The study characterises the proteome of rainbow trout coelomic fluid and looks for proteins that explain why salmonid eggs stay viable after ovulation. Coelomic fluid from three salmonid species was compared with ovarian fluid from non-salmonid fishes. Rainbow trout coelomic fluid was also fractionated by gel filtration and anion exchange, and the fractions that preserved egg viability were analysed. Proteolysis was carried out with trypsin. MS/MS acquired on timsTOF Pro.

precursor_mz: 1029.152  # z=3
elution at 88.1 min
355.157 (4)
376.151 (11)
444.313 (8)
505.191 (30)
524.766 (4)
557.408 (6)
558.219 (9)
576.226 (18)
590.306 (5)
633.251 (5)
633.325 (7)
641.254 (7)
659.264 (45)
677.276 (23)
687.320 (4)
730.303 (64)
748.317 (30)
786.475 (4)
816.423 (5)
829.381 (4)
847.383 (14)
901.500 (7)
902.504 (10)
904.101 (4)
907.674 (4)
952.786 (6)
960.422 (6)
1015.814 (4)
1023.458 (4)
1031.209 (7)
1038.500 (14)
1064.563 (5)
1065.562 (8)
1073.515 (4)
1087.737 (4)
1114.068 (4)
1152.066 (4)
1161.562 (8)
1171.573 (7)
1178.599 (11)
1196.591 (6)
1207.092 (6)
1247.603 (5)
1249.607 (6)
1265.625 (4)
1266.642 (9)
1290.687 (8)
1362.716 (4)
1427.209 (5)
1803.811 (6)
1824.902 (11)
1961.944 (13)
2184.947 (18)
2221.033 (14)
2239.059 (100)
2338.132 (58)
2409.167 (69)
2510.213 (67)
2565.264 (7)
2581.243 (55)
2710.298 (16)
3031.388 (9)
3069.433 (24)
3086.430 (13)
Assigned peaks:
  444.313 y4
  557.408 y5
  786.475 y7
  901.500 y8
  1064.563 y9
  1178.599 y10
  1265.625 y11
  633.325 y11 2+
  1824.902 y16
  1961.944 y17
  1038.500 y18 2+
  2239.059 y19
  2338.132 y20
  2409.167 y21
  2510.213 y22
  2581.243 y23
  2710.298 y24
  904.101 y24 3+
  376.151 b3
  505.191 b4
  576.226 b5
  677.276 b6
  748.317 b7
  847.383 b8
  2184.947 b19
  1161.562 y10-NH3
  1247.603 y11-H2O
  2221.033 y19-H2O
  1196.591 y21-NH3 2+
  558.219 b5-H2O
  659.264 b6-H2O
  730.303 b7-H2O
  829.381 b8-H2O
  1803.811 b16-NH3
  1023.458 prec-NH3 3+
Likeliest peptide: [Gln->pyro-Glu]-QTYEATAVYNHPDFSISNYDNDIALLK
Reliability: confident
Modifications: cyclisation to pyroglutamate on the N-terminus
Theoretical neutral mass: 3084.4353 Da
Matched intensity: 80%
Backbone bonds with an ion: 16 of 26
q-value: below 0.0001
Neutral mass: 3084.434 Da
Order taken from the database: Q1-Y3, P12-I16, N21-D22, A24-K27